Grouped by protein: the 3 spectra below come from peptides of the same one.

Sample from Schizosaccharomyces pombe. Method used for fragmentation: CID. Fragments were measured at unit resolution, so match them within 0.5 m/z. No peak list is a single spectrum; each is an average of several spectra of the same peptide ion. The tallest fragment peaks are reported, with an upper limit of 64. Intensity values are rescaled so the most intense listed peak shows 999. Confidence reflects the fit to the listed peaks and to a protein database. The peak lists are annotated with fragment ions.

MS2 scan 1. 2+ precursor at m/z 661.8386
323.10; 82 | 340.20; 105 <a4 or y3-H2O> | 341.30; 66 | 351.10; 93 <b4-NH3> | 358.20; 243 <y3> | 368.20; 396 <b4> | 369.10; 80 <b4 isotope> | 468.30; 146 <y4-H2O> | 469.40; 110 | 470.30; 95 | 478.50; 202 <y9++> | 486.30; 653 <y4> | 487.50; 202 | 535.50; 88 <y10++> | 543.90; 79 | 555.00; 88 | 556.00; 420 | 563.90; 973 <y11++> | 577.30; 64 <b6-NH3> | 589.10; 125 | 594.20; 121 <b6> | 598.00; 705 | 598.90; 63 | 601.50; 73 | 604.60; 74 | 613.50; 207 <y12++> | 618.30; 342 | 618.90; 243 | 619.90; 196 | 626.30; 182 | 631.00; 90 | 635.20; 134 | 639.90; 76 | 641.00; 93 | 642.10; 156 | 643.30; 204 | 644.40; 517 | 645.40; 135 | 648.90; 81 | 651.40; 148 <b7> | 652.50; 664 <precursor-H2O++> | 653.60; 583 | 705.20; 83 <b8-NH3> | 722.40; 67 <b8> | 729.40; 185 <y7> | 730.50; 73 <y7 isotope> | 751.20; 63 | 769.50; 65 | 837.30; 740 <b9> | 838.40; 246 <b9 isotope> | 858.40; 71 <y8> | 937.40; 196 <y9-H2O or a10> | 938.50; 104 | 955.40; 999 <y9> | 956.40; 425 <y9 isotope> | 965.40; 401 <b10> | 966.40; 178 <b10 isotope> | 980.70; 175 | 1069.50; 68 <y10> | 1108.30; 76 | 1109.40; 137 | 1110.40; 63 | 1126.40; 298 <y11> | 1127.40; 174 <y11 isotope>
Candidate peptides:
1. PVGNPEGADKPNK [confident, 99%]

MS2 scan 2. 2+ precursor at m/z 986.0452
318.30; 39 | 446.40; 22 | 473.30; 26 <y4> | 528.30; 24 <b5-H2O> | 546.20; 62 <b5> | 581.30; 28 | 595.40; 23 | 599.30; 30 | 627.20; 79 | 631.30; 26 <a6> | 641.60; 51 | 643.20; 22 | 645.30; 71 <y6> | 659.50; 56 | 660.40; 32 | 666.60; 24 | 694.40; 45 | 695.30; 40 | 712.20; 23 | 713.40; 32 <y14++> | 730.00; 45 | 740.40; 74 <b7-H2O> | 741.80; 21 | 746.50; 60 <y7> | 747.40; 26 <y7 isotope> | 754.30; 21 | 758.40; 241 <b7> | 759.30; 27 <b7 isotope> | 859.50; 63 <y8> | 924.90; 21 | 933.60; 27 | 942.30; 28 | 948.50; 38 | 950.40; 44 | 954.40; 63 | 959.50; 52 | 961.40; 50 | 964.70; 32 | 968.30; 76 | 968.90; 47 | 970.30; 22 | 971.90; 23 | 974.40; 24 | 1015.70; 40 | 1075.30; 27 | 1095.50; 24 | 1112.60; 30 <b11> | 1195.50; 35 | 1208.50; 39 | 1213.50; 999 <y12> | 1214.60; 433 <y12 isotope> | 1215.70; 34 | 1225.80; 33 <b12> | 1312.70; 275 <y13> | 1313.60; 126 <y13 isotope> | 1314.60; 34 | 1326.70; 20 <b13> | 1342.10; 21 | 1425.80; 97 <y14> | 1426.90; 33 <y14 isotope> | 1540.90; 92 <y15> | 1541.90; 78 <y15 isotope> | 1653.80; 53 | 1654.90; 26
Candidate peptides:
1. M(+15.99)GILDIVPTGVITGDNVLK [confident, 99%]

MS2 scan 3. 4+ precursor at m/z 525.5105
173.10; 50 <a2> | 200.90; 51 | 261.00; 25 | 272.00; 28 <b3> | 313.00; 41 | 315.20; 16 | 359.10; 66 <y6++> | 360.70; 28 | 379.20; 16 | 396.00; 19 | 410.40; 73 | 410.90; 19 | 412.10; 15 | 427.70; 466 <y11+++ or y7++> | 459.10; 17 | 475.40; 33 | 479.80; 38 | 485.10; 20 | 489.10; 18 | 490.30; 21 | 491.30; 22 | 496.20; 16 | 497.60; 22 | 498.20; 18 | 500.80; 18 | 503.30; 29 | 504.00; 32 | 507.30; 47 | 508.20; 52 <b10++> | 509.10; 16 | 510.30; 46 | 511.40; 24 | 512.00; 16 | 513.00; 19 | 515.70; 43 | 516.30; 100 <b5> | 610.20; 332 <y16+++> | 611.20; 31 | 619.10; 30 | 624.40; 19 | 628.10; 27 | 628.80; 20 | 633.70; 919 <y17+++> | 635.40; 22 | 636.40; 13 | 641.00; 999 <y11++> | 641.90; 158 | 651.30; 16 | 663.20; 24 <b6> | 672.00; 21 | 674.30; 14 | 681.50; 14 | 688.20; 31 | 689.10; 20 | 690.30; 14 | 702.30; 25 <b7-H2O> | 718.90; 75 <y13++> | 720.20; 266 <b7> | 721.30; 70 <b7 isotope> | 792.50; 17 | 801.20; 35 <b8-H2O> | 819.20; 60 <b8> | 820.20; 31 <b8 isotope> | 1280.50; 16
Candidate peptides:
1. SIAPFFGVPVVMHSDHC(+57.02)AK [confident, 99%]

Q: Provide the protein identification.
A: Fructose-bisphosphate aldolase (fba1, P36580).

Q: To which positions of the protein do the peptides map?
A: MGILDIVPTGVITGDNVLK (1-19), SIAPFFGVPVVMHSDHCAK (94-112), PVGNPEGADKPNK (313-325).

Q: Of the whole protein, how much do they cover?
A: The covered part amounts to 51 of 358 residues (14%).